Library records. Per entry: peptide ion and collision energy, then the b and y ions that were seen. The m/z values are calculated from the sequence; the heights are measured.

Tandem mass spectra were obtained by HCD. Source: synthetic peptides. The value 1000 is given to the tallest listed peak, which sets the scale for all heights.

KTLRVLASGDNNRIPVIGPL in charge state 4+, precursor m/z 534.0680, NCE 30
132.102 | 253 <y1>
200.139 | 27 <b5³⁺>
229.155 | 700 <y2>
286.176 | 375 <y3>
399.260 | 39 <y4>
475.936 | 94 <b13³⁺>
499.335 | 20 <b4>
513.630 | 459 <b14³⁺>
521.306 | 38 <b10²⁺>
545.981 | 321 <b15³⁺>
578.328 | 28 <b11²⁺>
579.004 | 595 <b16³⁺>
616.699 | 68 <b17³⁺>
635.349 | 24 <b12²⁺>
635.706 | 246 <b18³⁺>
676.370 | 28 <y13²⁺>
713.400 | 61 <b13²⁺>
769.942 | 289 <b14²⁺>
868.002 | 1000 <b16²⁺>

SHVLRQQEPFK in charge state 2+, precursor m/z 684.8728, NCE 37
147.113 | 271 <y1>
225.098 | 1000 <b2>
294.181 | 241 <y2>
324.167 | 388 <b3>
391.234 | 388 <y3>
425.238 | 75 <b7²⁺>
437.251 | 53 <b4>
489.759 | 194 <b8²⁺>
538.286 | 103 <b9²⁺>
593.352 | 84 <b5>
641.357 | 60 <y10²⁺>
721.410 | 65 <b6>
849.469 | 149 <b7>
932.495 | 87 <y7>
978.512 | 523 <b8>
1045.579 | 183 <y8>
1144.647 | 243 <y9>

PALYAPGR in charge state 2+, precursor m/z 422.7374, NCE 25
169.097 | 865 <b2>
175.119 | 105 <y1>
282.181 | 453 <b3>
329.193 | 242 <y3>
400.230 | 464 <y4>
445.245 | 126 <b4>
516.282 | 212 <b5>
563.294 | 976 <y5>
676.378 | 1000 <y6>
747.415 | 548 <y7>

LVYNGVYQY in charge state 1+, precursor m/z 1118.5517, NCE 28
213.160 | 243 <b2>
310.140 | 376 <y2>
376.223 | 239 <b3>
473.203 | 657 <y3>
490.266 | 184 <b4>
547.287 | 1000 <b5>
572.271 | 46 <y4>
646.356 | 847 <b6>
743.336 | 193 <y6>
809.419 | 341 <b7>
906.399 | 279 <y7>
937.478 | 230 <b8>